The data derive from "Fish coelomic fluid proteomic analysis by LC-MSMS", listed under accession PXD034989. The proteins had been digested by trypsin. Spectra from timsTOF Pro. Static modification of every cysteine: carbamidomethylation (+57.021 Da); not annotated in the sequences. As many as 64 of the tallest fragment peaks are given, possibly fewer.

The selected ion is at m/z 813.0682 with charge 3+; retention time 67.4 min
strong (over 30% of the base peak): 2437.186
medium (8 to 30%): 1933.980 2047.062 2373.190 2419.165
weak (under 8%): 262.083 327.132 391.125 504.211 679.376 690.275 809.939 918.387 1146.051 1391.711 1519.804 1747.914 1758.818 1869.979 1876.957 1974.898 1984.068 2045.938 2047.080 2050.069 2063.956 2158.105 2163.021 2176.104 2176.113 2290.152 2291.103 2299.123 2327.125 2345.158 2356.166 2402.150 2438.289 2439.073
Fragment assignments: y6 at 679.376; y12 at 1391.711; y13 at 1519.804; y14(2+) at 809.939; y15 at 1747.914; y16 at 1876.957; y17 at 1933.980; y18 at 2047.062; y19 at 2176.113; y20 at 2290.152; b2 at 262.083; b3 at 391.125; b4 at 504.211; b6 at 690.275; b8 at 918.387; b15 at 1758.818; b18 at 2063.956; b19 at 2163.021; b20(2+) at 1146.051; y17-64 at 1869.979; y19-18 at 2158.105; b3-64 at 327.132; b17-18 at 1974.898; b18-18 at 2045.938; p at 2437.186
Peptide: M(+15.99)NELGEEVKPHFM(+15.99)AIFSAVQK (0.99)
Theoretical neutral mass: 2436.1818 Da
Precursor mass error: +0.4 ppm
Share of listed intensity explained: 76%
Backbone bonds with an ion: 13 of 20
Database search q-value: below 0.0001
Observed mass: 2436.183 Da
Stretches of unproven order: P10-I15, F16-A18